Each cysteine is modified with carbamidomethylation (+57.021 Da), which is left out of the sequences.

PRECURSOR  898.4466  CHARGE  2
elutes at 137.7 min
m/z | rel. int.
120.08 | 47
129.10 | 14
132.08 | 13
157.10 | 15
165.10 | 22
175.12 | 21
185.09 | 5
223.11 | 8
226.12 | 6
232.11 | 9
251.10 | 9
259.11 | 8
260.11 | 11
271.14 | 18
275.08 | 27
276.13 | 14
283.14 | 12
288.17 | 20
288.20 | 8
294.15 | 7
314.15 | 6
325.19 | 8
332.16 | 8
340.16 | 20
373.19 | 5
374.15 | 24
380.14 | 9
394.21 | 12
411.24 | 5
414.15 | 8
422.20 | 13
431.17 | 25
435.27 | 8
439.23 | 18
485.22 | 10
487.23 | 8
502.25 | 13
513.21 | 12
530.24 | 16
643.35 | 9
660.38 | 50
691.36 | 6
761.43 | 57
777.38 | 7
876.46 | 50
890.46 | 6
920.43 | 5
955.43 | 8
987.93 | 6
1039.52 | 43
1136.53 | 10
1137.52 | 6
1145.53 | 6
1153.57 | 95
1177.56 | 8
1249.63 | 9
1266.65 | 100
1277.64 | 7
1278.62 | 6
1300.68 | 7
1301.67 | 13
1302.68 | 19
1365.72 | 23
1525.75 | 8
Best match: GVNCVINYDTPQFIR
ID confidence: confident
Error: +3.5 ppm
Share of listed intensity explained: 71%
Backbone bonds with an ion: 12 of 14
Protein match: ATP-dependent RNA helicase (DDX51, A0A8V1A5D6)
Protein positions: 583-597
Protein's organism: Gallus gallus
Order not fixed by the main ion series: G1-V2, P11-Q12
Explained peaks: 120.08 = immonium F | 129.10 = a2 | 157.10 = b2 | 175.12 = y1 | 226.12 = internal PQ | 232.11 = internal CV-CO | 260.11 = internal CV | 271.14 = b3 | 275.08 = internal NC | 276.13 = internal QF | 288.20 = y2 | 373.19 = internal CVI | 374.15 = internal VNC | 380.14 = internal YDT | 414.15 = b4-NH3 | 431.17 = b4 | 435.27 = y3 | 487.23 = internal NCVI | 502.25 = a5 | 513.21 = b5-NH3 | 530.24 = b5 | 660.38 = y5 | 761.43 = y6 | 876.46 = y7 | 920.43 = b8 | 1039.52 = y8 | 1136.53 = y9-NH3 | 1153.57 = y9 | 1249.63 = y10-NH3 | 1266.65 = y10 | 1365.72 = y11 | 1525.75 = y12

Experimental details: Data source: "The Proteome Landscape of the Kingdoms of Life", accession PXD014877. Automated in-StageTip (PreOmics iST) lysis, reduction and alkylation at 95 °C, trypsin/LysC digestion; eukaryotic peptides fractionated into 8 high-pH reversed-phase fractions; nanoLC on uPAC micropillar columns, label-free DDA on Q Exactive HF-X. Sample conditions: organism: Gallus gallus; fraction: high-pH fraction 7. Proteins were proteolysed with trypsin. Fragmentation method: HCD.